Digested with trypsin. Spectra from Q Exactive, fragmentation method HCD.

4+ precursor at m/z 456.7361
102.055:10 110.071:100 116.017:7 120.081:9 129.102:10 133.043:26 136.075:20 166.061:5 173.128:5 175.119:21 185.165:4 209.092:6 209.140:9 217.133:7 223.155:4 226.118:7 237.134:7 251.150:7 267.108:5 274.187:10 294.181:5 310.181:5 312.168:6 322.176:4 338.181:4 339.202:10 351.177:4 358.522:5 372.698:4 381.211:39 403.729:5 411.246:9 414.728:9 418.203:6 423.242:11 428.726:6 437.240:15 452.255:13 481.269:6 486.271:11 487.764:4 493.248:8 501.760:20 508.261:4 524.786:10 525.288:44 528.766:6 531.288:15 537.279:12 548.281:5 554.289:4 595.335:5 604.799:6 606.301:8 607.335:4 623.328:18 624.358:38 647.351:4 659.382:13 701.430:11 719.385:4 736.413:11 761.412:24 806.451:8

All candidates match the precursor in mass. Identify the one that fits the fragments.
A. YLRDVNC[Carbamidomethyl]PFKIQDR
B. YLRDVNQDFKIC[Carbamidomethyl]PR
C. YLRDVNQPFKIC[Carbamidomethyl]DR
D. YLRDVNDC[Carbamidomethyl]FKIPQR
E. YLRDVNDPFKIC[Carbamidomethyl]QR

Choose A, YLRDVNC[Carbamidomethyl]PFKIQDR.

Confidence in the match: near certain, 99%
Ion assignments:
  133.043 Imm-C(cam)
  175.119 y1
  136.075 Imm-Y
  531.288 y4
  452.255 y7²⁺
  659.382 y5
  120.081 Imm-F
  806.451 y6
  217.133 b3²⁺
  418.203 y3
  403.729 y6²⁺
  548.281 b4
  554.289 y13³⁺
  647.351 b5